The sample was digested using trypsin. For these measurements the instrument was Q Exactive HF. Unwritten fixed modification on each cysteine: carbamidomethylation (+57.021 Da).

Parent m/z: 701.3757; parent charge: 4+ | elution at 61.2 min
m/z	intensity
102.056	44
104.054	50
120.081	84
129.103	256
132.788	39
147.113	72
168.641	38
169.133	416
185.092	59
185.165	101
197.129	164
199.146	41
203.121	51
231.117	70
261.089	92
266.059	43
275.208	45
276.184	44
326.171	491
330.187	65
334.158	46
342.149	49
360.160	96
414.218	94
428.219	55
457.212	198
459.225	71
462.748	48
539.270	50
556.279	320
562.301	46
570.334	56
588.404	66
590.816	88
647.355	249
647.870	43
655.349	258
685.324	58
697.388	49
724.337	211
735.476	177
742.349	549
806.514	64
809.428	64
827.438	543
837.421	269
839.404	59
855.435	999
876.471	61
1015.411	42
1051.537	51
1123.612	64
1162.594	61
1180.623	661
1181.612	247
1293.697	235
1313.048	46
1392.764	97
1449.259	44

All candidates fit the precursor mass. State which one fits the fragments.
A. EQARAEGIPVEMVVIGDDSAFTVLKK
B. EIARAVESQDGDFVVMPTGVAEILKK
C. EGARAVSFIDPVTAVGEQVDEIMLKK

A

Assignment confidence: confident, 99%
Ions assigned:
147.11	y1
275.21	y2
588.40	y5
735.48	y6
806.51	y7
1123.61	y10
562.30	y10++
1180.62	y11
590.82	y11++
1293.70	y12
647.36	y12++
1392.76	y13
876.47	y16++
556.28	b5
685.32	b6
742.35	b7
855.44	b8
428.22	b8++
1051.54	b10
129.10	y1-H2O
334.16	b6-H2O++
724.34	b7-H2O
837.42	b8-H2O
1162.59	b11-H2O
102.06	a1
827.44	a8
169.13	internal PV-CO
197.13	internal PV
199.15	internal VV
203.12	internal MV-CO
231.12	internal MV
261.09	internal EM
326.17	internal PVE
330.19	internal MVV
342.15	internal VEM-H2O
360.16	internal VEM
457.21	internal PVEM
459.23	internal VEMV
655.35	internal PVEMVV
104.05	imm(M)
120.08	imm(F)